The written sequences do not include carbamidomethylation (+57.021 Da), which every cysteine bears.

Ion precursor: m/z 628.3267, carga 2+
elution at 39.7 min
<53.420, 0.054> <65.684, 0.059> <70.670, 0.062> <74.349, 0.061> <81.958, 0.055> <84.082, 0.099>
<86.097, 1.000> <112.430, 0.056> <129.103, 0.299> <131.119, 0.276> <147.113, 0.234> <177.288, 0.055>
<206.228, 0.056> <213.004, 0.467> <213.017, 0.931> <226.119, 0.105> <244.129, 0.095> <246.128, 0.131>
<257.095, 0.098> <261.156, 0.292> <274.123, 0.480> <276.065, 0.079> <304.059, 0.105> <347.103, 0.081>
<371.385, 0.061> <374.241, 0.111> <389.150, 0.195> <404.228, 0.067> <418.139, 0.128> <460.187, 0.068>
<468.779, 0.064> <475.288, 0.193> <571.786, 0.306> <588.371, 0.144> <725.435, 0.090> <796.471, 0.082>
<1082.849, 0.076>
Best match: ICDAAHITLNK
Probability: 0.99
Modified residues: only the fixed ones; Elemental formula: C53H90N16O17S; Calculated mass: 1254.6391 Da; Mass error: -0.2 ppm; Explained intensity: 60%; Cleavages seen: 10 of 10; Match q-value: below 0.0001; Source protein: Serine hydroxymethyltransferase (CNAG_04601, J9VY95); Residues: 380-390; Measured neutral mass: 1254.639 Da
Fragment matches: 84.082: Imm-K-17, 86.097: Imm-L/I, 129.103: y1-18, 147.113: y1, 244.129: y2-17, 246.128: a2, 261.156: y2, 274.123: b2, 276.065: internal CD, 347.103: internal CDA, 374.241: y3, 389.150: b3, 418.139: internal CDAA, 460.187: b4, 475.288: y4, 571.786: y10(2+), 588.371: y5, 725.435: y6, 796.471: y7

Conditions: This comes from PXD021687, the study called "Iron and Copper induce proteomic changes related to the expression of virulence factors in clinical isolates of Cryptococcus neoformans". The sample was obtained from Cryptococcus neoformans VNI. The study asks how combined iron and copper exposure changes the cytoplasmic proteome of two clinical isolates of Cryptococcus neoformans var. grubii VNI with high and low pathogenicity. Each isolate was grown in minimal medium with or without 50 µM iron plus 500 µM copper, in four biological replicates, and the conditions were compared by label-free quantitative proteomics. Sample conditions: strain: clinical isolate 2807 (VNI); material: cytoplasmic protein extract of yeast cells; medium: minimal medium. The proteins were cleaved with trypsin. Measured on Q Exactive HF.